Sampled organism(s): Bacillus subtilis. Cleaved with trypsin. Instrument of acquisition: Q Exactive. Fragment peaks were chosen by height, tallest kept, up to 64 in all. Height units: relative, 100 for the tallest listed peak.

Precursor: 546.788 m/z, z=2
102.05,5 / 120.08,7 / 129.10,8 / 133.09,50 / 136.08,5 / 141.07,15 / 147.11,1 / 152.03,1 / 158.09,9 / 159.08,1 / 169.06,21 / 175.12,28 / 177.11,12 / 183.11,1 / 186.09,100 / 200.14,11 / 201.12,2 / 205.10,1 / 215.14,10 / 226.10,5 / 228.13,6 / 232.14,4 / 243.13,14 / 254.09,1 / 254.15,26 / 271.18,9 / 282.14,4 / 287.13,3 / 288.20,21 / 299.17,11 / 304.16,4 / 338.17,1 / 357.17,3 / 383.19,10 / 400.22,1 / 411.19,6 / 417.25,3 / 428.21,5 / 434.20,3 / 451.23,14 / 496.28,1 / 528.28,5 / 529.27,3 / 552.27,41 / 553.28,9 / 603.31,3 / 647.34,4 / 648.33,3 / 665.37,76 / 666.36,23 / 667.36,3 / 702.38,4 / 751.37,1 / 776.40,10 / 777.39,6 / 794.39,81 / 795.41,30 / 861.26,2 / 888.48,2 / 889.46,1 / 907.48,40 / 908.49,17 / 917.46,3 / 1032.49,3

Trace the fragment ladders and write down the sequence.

Precursor m/z 546.788, charge 2+, neutral mass 1091.561 Da.

Starting from water plus a proton (19.018), the y series reads from the C-terminus:
y1 175.12: +156.10 = R
y2 304.16: +129.04 = E
y3 451.23: +147.07 = F
y4 552.27: +101.04 = T
y5 665.37: +113.10 = L/I
y6 794.39: +129.02 = E
y7 907.48: +113.09 = L/I
Subtract the last y ion from the whole peptide (MH+): 185.09 = a gap, perhaps A + N, or G + Q

For the b series, read from the N-terminus and start from a proton (1.007):
b2 186.09: +185.08 = a gap, perhaps A + N, or G + Q
b3 299.17: +113.08 = L/I
b4 428.21: +129.04 = E

Partial sequence: <gap 185.08>LELTFER. Mass does not tell L from I, so L stands for either.

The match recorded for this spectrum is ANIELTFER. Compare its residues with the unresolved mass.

AN accounts for the 185.08 gap (calc. 185.080).
The peptide's calculated mass is 1091.561 Da.

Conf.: confident, 99%
Assigned peaks:
102.05: Imm-E
120.08: Imm-F
158.09: a2
169.06: b2-NH3
175.12: y1
186.09: b2
200.14: int. NI-CO
215.14: int. LT
228.13: int. NI
243.13: int. IE
271.18: a3
282.14: b3-NH3
287.13: y2-NH3
299.17: b3
304.16: y2
357.17: int. NIE
400.22: a4
411.19: b4-NH3
428.21: b4
434.20: y3-NH3
451.23: y3
552.27: y4
647.34: y5-H2O
648.33: y5-NH3
665.37: y5
776.40: y6-H2O
777.39: y6-NH3
794.39: y6
889.46: y7-H2O
907.48: y7